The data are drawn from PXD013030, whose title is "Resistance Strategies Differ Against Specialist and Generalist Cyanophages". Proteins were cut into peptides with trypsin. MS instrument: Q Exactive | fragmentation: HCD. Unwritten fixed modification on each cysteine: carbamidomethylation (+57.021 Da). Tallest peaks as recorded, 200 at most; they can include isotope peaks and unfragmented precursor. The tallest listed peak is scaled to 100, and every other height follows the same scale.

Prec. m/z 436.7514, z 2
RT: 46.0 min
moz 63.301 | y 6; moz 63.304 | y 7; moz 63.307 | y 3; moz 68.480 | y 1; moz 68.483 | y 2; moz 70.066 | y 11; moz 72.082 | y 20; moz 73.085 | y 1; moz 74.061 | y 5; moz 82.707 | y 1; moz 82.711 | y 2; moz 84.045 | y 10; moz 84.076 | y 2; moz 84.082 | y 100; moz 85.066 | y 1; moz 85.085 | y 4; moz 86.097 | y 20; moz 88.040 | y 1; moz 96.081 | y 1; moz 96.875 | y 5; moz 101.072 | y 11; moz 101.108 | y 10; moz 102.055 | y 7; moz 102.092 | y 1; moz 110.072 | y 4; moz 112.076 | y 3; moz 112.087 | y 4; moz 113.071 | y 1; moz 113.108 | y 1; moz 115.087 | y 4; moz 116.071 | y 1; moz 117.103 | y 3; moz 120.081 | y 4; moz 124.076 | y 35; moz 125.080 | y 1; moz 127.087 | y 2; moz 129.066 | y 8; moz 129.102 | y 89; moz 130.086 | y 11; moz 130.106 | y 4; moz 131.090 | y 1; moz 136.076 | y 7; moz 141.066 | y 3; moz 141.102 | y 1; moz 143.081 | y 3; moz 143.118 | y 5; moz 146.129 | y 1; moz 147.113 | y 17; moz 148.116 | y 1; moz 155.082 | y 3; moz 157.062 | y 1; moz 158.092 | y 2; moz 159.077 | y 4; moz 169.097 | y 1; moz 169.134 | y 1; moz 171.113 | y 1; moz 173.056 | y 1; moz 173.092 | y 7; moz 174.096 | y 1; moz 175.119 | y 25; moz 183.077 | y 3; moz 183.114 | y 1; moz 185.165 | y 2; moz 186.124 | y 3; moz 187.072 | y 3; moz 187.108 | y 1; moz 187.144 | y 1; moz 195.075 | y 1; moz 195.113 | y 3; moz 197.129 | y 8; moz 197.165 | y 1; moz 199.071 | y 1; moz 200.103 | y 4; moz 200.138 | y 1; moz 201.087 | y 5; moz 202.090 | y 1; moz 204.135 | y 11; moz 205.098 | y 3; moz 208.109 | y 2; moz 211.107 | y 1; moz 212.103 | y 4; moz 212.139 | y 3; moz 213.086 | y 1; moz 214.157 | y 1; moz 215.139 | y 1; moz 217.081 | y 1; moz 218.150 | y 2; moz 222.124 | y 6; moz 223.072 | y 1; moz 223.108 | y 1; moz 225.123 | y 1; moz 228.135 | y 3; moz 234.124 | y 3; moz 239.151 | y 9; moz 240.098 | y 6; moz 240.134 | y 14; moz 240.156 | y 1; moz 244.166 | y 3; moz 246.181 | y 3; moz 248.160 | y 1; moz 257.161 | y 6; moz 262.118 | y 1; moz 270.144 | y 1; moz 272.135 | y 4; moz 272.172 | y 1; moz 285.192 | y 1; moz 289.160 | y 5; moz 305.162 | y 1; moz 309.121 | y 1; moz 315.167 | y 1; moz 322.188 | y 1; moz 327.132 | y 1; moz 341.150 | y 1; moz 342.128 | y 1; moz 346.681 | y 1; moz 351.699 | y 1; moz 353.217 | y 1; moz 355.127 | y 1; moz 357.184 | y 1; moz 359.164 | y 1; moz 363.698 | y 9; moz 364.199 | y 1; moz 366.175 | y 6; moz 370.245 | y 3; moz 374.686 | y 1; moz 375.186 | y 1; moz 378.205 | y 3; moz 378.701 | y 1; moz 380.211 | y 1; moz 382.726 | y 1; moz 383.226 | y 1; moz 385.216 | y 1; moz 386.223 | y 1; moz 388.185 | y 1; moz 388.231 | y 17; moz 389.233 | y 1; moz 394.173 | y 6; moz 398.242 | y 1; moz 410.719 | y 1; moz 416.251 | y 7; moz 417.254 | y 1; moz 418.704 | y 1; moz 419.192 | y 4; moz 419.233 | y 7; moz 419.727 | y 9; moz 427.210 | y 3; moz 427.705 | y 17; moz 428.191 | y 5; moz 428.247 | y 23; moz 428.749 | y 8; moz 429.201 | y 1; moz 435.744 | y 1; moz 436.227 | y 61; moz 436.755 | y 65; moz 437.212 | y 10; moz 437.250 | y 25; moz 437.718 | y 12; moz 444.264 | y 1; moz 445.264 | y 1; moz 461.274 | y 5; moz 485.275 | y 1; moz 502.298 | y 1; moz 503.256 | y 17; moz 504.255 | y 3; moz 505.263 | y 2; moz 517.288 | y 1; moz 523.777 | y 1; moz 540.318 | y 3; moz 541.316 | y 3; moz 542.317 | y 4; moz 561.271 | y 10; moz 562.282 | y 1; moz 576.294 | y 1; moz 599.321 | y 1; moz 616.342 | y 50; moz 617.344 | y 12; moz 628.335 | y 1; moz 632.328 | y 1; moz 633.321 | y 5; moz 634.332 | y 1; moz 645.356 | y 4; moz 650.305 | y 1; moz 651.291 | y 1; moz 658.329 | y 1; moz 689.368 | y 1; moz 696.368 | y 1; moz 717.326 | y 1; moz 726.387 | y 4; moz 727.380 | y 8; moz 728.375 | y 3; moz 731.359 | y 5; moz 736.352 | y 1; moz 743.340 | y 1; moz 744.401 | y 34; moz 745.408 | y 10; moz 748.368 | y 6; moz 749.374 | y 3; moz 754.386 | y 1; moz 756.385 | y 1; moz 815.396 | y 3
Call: KQLDVNR (firm)
Molecular formula: C36H65N13O12; Bonds covered: 6 of 6; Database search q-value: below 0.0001; Observed mass: 871.488 Da; Order not fixed by the main ion series: none
Assignments: 72.08 -> imm. V, 73.09 -> imm. V isotope, 84.05 -> imm. Q-NH3, 84.08 -> imm. K-NH3, 85.09 -> imm. K-NH3 isotope, 86.10 -> imm. L/I, 88.04 -> imm. D, 101.07 -> imm. Q, 101.11 -> a1, 112.09 -> imm. R-NH3, 158.09 -> y1-NH3, 175.12 -> y1, 239.15 -> b2-H2O, 240.13 -> b2-NH3, 240.16 -> b2-H2O isotope, 257.16 -> b2, 272.14 -> y2-NH3, 289.16 -> y2, 353.22 -> b3-NH3, 363.70 -> y6-H2O++, 364.20 -> y6-H2O++ isotope, 370.25 -> b3, 388.23 -> y3, 389.23 -> y3 isotope, 485.28 -> b4, 503.26 -> y4, 504.26 -> y4 isotope, 599.32 -> y5-NH3, 616.34 -> y5, 617.34 -> y5 isotope, 726.39 -> y6-H2O, 727.38 -> y6-NH3, 744.40 -> y6, 745.41 -> y6 isotope